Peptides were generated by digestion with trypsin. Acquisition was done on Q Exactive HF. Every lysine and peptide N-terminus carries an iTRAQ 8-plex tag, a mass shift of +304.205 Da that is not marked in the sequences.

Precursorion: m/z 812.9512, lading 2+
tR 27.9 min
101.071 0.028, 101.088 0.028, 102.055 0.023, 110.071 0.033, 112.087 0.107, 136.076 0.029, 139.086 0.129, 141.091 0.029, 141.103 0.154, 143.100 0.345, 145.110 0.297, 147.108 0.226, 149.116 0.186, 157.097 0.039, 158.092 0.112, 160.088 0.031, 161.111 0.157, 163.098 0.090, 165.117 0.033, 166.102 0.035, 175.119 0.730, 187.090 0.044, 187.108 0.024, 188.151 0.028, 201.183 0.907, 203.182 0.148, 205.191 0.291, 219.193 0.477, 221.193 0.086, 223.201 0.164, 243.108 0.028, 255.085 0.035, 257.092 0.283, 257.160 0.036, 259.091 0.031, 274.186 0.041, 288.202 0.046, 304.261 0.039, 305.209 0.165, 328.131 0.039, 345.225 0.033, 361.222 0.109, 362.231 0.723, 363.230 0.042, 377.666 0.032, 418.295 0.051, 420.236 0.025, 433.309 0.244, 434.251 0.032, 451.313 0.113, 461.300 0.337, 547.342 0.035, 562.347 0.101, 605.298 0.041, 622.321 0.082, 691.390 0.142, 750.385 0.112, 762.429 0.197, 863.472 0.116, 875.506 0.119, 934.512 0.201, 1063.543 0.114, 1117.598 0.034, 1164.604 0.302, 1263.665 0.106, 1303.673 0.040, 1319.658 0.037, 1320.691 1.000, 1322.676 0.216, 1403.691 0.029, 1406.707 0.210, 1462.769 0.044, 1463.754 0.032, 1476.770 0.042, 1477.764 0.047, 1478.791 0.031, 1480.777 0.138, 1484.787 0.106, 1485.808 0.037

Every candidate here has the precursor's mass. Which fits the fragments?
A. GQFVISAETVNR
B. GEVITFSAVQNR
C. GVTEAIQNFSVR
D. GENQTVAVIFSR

GVTEAIQNFSVR, listed as C. Matched b and y ion counts: 3 for A, 3 for B, 17 for C and 3 for D.

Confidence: 0.99
Assigned peaks: imm. Q (101.071); imm. E (102.055); imm. R-NH3 (112.087); y1-NH3 (158.092); y1 (175.119); y2-NH3 (257.160); y2 (274.186); intact tag (305.209); y3 (361.222); b1 (362.231); a2 (433.309); b2 (461.300); b3 (562.347); y5-NH3 (605.298); y5 (622.321); b4 (691.390); y6 (750.385); b5 (762.429); y7 (863.472); b6 (875.506); y8 (934.512); y9 (1063.543); b8 (1117.598); y10 (1164.604); y11 (1263.665)